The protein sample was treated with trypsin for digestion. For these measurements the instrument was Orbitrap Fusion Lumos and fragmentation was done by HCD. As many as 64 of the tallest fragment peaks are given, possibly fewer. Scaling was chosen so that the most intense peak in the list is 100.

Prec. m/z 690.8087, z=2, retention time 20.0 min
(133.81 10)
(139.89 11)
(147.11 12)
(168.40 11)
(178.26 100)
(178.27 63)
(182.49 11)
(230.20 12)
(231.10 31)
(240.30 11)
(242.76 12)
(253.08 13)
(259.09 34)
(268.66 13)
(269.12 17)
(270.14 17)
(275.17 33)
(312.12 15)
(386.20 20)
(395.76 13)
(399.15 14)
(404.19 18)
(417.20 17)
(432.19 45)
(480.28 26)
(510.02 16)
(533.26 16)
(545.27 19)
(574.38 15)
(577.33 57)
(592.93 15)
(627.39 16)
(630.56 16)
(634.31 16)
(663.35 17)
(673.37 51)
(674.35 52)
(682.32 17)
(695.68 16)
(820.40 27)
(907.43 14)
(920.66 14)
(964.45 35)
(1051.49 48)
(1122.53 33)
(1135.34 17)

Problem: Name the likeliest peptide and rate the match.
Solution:
1. EEASGSSVTADEAK - 99%

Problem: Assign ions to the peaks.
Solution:
147.11: y_1
231.10: a_2
259.09: b_2
312.12: b_3-H2O
399.15: b_4-H2O
533.26: y_5
634.31: y_6
820.40: y_8
907.43: y_9
964.45: y_10
1051.49: y_11
1122.53: y_12

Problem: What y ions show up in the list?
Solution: y1, y5, y6, y8, y9, y10, y11 and y12.

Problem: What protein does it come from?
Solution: X-ray repair cross-complementing protein 5 (XRCC5, A0A096NGP9, Papio anubis), residues 784 to 797.

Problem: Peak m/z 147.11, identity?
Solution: The peak at m/z 147.11 comes from y_1, that is, the last residue (K), charge 1+.

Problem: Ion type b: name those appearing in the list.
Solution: b2.